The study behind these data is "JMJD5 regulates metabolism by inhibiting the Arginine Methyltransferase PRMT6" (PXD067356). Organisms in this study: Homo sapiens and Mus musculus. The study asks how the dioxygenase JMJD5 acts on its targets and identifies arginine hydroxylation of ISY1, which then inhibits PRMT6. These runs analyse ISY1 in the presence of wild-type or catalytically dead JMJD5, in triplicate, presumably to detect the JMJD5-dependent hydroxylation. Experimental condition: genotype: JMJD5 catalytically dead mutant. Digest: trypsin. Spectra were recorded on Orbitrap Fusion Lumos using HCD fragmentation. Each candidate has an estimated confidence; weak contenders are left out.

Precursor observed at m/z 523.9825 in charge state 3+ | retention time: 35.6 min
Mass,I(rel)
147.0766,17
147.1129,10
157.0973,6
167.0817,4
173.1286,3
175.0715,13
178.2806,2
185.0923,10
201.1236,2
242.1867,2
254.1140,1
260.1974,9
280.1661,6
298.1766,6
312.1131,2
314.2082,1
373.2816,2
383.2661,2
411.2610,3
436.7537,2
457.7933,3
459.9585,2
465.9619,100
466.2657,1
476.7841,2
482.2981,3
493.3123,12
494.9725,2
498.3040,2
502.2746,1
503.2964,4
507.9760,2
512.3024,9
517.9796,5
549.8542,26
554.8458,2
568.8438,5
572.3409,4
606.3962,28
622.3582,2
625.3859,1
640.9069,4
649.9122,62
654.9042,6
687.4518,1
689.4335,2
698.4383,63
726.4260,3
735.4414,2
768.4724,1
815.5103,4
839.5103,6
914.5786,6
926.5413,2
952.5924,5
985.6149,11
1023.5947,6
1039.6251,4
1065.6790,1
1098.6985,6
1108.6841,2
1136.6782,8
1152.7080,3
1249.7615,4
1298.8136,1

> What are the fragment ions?
465.9619,y13+++
698.4383,y13++
649.9122,y12++
606.3962,y11++
549.8542,y10++
147.0766,a2
175.0715,b2
493.3123,y9++
985.6149,y9
185.0923,int(SP)
147.1129,y1
260.1974,y2
157.0973,int(SP-CO)
298.1766,int(PSI)
914.5786,y8
1098.6985,y10
280.1661,int(PSI-H2O)
517.9796,prec-H2O+++
640.9069,y12-H2O++
815.5103,y7
167.0817,int(SP-H2O)
457.7933,y8++
411.2610,int(PSIL)
173.1286,int(SI-CO)
482.2981,int(PSILA)
689.4335,y13-H2O++
201.1236,int(SI)
373.2816,y3
494.9725,y14+++
242.1867,y2-H2O
254.1140,b3-H2O
687.4518,y6
1298.8136,y12
314.2082,int(SIL)

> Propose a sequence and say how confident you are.
SSPSILAVQRSAILK
Match confidence: very strong, 99%
Other contenders: none found